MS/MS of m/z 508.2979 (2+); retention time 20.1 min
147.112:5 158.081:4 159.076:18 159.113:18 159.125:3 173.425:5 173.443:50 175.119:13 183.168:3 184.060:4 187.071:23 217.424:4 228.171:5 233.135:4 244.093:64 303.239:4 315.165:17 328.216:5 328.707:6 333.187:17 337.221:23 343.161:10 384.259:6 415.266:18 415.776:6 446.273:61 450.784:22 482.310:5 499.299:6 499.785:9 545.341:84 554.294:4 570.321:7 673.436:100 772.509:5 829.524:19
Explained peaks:
| m/z | ion |
|---|---|
| 175.119 | y(1) |
| 333.187 | y(3) |
| 446.273 | y(4) |
| 545.341 | y(5) |
| 673.436 | y(6) |
| 337.221 | y(6)++ |
| 772.509 | y(7) |
| 829.524 | y(8) |
| 415.266 | y(8)++ |
| 450.784 | y(9)++ |
| 187.071 | b(2) |
| 244.093 | b(3) |
| 343.161 | b(4) |
| 570.321 | b(6) |
| 328.216 | y(6)-H2O++ |
| 328.707 | y(6)-NH3++ |
| 159.076 | a(2) |
| 315.165 | a(4) |
| 499.785 | prec-NH3++ |
| 228.171 | internal-VK |
| 384.259 | internal-GVKV |
Top candidate: DAGVKVIASR (prob. 99%)
Modified residues: none | Formula: C43H78N14O14 | Monoisotopic mass: 1014.5822 Da | Share of listed intensity explained: 81% | Cleavages seen: 8 of 9 | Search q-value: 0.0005 | Neutral mass: 1014.581 Da

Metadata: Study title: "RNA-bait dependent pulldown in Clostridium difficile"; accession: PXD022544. Organism(s): Clostridioides difficile 630. Sample details: strain: 630; material: cell lysate; extract: RNA-bait pull-down eluate (streptavidin beads). Proteins were subjected to digestion with trypsin. For these measurements the instrument was Orbitrap Fusion and fragmentation was done by HCD.